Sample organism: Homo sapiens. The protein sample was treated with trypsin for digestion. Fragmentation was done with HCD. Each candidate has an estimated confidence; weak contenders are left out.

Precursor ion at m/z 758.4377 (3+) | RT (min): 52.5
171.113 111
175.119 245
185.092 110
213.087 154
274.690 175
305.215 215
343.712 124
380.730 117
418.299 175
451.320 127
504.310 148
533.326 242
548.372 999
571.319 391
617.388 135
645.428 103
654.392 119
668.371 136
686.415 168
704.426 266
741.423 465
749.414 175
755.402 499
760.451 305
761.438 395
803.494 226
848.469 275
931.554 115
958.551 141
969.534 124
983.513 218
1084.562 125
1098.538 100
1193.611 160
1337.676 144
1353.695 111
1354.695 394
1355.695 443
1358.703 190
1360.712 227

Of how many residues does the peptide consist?
Peptide length = 16 residues.

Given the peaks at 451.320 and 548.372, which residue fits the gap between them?
The difference is 97.052, which corresponds to proline (P), residue mass 97.053.

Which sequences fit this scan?
[TMTpro]-AQLSVQTSPVPTPDPK[TMTpro] (0.99)

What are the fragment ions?
548.372: y(2), 760.451: y(4), 704.426: b(4), 803.494: b(5), 305.215: intact tag, 274.690: y(2)^2+, 686.415: b(4)-H2O, 504.310: b(2), 958.551: y(6), 617.388: b(3), 451.320: y(1), 380.730: y(4)^2+, 931.554: b(6)

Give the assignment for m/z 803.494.
Ion b(5) is the peak at m/z 803.494: the first 5 residues (AQLSV), charge 1+.